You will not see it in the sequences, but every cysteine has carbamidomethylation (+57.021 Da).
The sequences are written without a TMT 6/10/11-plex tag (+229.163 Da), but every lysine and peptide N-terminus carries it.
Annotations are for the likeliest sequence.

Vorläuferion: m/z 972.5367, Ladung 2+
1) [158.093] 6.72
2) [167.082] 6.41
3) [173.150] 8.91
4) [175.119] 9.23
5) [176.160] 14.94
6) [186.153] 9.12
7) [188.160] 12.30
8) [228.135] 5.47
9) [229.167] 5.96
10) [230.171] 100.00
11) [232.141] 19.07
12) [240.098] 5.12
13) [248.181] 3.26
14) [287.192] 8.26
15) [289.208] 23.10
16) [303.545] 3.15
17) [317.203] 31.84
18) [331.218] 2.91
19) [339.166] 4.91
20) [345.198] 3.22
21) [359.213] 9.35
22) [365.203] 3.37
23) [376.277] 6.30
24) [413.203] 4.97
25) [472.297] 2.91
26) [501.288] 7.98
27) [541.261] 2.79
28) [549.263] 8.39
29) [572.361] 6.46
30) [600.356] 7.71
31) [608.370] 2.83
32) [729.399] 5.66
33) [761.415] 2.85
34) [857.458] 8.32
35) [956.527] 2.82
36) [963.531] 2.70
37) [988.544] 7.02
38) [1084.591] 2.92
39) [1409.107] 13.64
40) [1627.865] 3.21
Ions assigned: 175.12: y_1 +R | 232.14: y_2 +G | 549.26: y_5 +STE | 761.42: y_7 +VL | 988.54: y_9 +QV | 1627.87: y_15 | 317.20: b_1 +S | 501.29: b_3 +PS | 600.36: b_4 +V | 729.40: b_5 +E | 857.46: b_6 +Q | 956.53: b_7 +V | 1084.59: b_8 +Q | 158.09: y_1-NH3 | 289.21: a_1 | 572.36: a_4 | 963.53: precursor-H2O++ | 413.20: int PSVE | 541.26: int PSVEQ | 230.17: intact tag
Rank 1: SPSVEQVQVVLSTEGR
Match confidence: secure, 99%
Alternatives: none in contention
Mods: only the fixed ones | Molecular formula: C80[13C]4H143N22[15N]O29 | Monoisotopic mass: 1943.0527 Da | Precursor mass error: +3.2 ppm | Share of listed intensity explained: 67% | Bond coverage: 11 of 15 | Observed mass: 1943.059 Da

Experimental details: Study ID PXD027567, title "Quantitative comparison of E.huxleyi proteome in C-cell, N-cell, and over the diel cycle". The sample originates from Emiliania huxleyi. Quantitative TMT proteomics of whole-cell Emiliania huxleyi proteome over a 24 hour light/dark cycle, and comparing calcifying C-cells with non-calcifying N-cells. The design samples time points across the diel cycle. enzyme=trypsin. Acquired on Q Exactive HF with HCD.